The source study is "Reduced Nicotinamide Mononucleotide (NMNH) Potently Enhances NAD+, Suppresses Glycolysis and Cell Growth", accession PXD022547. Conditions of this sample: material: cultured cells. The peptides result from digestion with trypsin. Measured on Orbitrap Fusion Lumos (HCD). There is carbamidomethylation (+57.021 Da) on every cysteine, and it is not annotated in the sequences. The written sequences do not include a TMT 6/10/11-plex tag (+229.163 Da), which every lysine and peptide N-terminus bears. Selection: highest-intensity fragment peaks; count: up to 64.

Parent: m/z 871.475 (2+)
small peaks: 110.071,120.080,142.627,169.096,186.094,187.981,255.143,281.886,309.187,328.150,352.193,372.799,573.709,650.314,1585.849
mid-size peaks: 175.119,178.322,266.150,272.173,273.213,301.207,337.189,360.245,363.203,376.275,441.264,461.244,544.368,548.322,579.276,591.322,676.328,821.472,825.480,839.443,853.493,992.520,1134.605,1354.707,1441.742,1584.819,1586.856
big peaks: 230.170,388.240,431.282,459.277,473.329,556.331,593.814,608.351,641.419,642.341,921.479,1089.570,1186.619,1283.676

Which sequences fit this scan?
#1 ASAPPPAPSEPPAAPR [99%]

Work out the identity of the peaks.
175.119 y1 | 272.173 y2 | 608.351 y6 | 921.479 y9 | 461.244 y9²⁺ | 992.520 y10 | 1089.570 y11 | 1186.619 y12 | 593.814 y12²⁺ | 1283.676 y13 | 642.341 y13²⁺ | 1354.707 y14 | 1441.742 y15 | 301.207 b1 | 388.240 b2 | 459.277 b3 | 556.331 b4 | 821.472 b7 | 1134.605 b10 | 255.143 y2-NH3 | 591.322 y6-NH3 | 441.264 b3-H2O | 273.213 a1 | 360.245 a2 | 431.282 a3 | 169.096 internal-AP | 266.150 internal-APP | 337.189 internal-PPAA | 363.203 internal-APPP | 579.276 internal-PPAPSE | 230.170 intact tag

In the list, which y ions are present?
y1, y2, y6, y9, y10, y11, y12, y13, y14 and y15.